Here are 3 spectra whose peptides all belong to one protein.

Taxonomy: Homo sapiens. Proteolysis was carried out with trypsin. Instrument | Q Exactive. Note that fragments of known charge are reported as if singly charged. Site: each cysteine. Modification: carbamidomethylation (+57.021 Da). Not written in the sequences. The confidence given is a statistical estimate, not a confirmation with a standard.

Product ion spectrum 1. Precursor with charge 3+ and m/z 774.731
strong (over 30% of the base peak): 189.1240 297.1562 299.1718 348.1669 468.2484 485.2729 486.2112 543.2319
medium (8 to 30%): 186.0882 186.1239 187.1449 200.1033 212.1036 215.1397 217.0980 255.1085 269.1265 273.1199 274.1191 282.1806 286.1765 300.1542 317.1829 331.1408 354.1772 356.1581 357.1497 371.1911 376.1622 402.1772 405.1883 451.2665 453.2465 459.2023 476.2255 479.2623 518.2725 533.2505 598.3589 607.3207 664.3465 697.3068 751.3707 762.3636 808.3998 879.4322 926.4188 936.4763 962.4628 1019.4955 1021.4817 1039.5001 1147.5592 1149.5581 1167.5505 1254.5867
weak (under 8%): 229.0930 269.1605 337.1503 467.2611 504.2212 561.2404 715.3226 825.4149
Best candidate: GGGGFGAGPGPGGLQSGQTIALPAQGL (firm, 99%)
Ions assigned:
- y2 +GL, 189.1240
- y3 +Q, 317.1829
- y5 +PA, 485.2729
- y6 +L, 598.3589
- b4, 229.0930
- b5 +F, 376.1622
- b7 +GA, 504.2212
- b8 +G, 561.2404
- b10 +PG, 715.3226
- b13 +PGG, 926.4188
- b14 +L, 1039.5001
- b15 +Q, 1167.5505
- b16 +S, 1254.5867
- y3-H2O, 299.1718
- y3-NH3, 300.1542
- y4-NH3, 371.1911
- y5-NH3, 468.2484
- b7-H2O, 486.2112
- b8-H2O, 543.2319
- b10-H2O, 697.3068
- b14-H2O, 1021.4817
- b15-H2O, 1149.5581
- a5, 348.1669
- a7, 476.2255
- a8, 533.2505
- internal GQ, 186.0882
- internal TI-CO, 187.1449
- internal AQ, 200.1033
- internal GPG, 212.1036
- internal TI, 215.1397
- internal QSG-H2O, 255.1085
- internal GPGG, 269.1265
- internal QSG, 273.1199
- internal ALP, 282.1806
- internal TIA, 286.1765
- internal PAQ, 297.1562
- internal PAQG, 354.1772
- internal PGGLQ, 453.2465
- internal PGPGGL, 479.2623

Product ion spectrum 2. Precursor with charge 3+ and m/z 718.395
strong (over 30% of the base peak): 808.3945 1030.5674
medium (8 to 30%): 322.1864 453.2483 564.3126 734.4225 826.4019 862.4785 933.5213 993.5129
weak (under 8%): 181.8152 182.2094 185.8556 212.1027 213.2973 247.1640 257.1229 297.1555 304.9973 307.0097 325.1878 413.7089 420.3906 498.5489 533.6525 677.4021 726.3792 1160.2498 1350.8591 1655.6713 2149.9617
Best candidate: PGGLQSGQTIALPAQGLIEFR (firm, 99%)
Ions assigned:
- y2 +FR, 322.1864
- y4 +IE, 564.3126
- y5 +L, 677.4021
- y6 +G, 734.4225
- y7 +Q, 862.4785
- y8 +A, 933.5213
- y9 +P, 1030.5674
- b3 +PGG, 212.1027
- b4 +L, 325.1878
- b5 +Q, 453.2483
- b9, 826.4019
- b9-H2O, 808.3945
- b11-NH3, 993.5129
- internal AQG, 257.1229
- internal PAQ, 297.1555

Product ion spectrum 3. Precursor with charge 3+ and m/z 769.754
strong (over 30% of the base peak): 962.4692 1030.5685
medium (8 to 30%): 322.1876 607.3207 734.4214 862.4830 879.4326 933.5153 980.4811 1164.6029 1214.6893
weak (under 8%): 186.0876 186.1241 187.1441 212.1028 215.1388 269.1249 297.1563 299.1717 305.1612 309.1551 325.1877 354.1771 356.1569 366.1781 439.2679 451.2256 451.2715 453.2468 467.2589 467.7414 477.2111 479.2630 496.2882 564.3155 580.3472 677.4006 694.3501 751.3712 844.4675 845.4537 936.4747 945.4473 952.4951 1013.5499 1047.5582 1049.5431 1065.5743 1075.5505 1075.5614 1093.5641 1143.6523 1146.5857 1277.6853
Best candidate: PGPGGLQSGQTIALPAQGLIEFR (firm, 99%)
Ions assigned:
- y2 +FR, 322.1876
- y3 +E, 451.2256
- y4 +I, 564.3155
- y5 +L, 677.4006
- y6 +G, 734.4214
- y7 +Q, 862.4830
- y8 +A, 933.5153
- y8^2+, 467.2589
- y9 +P, 1030.5685
- y10 +L, 1143.6523
- y11 +A, 1214.6893
- b4, 309.1551
- b5 +G, 366.1781
- b6 +L, 479.2630
- b7 +Q, 607.3207
- b8 +S, 694.3501
- b9 +G, 751.3712
- b10 +Q, 879.4326
- b11 +T, 980.4811
- b12 +I, 1093.5641
- b13 +A, 1164.6029
- b14 +L, 1277.6853
- y2-NH3, 305.1612
- y7-H2O, 844.4675
- y7-NH3, 845.4537
- y9-NH3, 1013.5499
- b11-H2O, 962.4692
- b12-H2O, 1075.5505
- b13-H2O, 1146.5857
- a12, 1065.5743
- internal GQ, 186.0876
- internal TI-CO, 187.1441
- internal GPG, 212.1028
- internal TI, 215.1388
- internal GPGG, 269.1249
- internal PAQ, 297.1563
- internal GLQ, 299.1717
- internal PGGL, 325.1877
- internal PAQG, 354.1771
- internal PGGLQ, 453.2468
- internal PAQGLI, 580.3472

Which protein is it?
Transcriptional regulator protein Pur-beta (PURB, Q96QR8).

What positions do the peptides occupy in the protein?
GGGGFGAGPGPGGLQSGQTIALPAQGL (153-179), PGPGGLQSGQTIALPAQGLIEFR (161-183), PGGLQSGQTIALPAQGLIEFR (163-183).

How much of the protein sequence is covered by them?
The protein has 312 residues and they cover 31 of them (10%).